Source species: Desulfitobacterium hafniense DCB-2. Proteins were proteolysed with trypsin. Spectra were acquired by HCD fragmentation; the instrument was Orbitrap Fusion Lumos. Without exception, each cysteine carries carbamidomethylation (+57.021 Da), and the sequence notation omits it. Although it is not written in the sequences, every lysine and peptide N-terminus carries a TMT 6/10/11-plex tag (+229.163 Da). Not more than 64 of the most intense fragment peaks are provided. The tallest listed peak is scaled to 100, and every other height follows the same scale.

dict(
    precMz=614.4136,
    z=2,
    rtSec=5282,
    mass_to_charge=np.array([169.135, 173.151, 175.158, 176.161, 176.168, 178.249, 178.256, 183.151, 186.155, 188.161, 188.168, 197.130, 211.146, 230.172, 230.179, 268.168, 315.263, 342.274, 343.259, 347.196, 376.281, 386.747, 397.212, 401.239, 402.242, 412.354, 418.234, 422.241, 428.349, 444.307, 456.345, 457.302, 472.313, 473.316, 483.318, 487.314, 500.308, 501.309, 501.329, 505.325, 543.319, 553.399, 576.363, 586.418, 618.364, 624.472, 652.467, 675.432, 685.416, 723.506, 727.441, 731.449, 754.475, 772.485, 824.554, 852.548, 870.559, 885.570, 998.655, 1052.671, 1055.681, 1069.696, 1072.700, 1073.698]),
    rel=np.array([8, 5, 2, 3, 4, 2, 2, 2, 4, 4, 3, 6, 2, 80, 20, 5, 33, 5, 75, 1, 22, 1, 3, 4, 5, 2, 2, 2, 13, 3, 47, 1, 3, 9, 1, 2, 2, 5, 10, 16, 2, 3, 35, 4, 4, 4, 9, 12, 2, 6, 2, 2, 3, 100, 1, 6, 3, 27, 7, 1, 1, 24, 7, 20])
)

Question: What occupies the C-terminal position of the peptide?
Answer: Lysine, K.

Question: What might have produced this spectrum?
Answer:
1) LLPVAEK - almost certain

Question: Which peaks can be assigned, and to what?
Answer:
int(PV-28) 169.14
int(LP-28) 183.15
int(PV) 197.13
int(LP) 211.15
tag ion 230.17
int(PVA) 268.17
a_1 315.26
b_1 343.26
y_1 376.28
y_5^2 386.75
int(PVAE) 397.21
a_2 428.35
b_2 456.35
y_2-18 487.31
y_2 505.33
b_3 553.40
y_3 576.36
a_4 624.47
b_4 652.47
y_4 675.43
b_5 723.51
y_5-18 754.48
y_5 772.49
a_6 824.55
b_6 852.55
y_6 885.57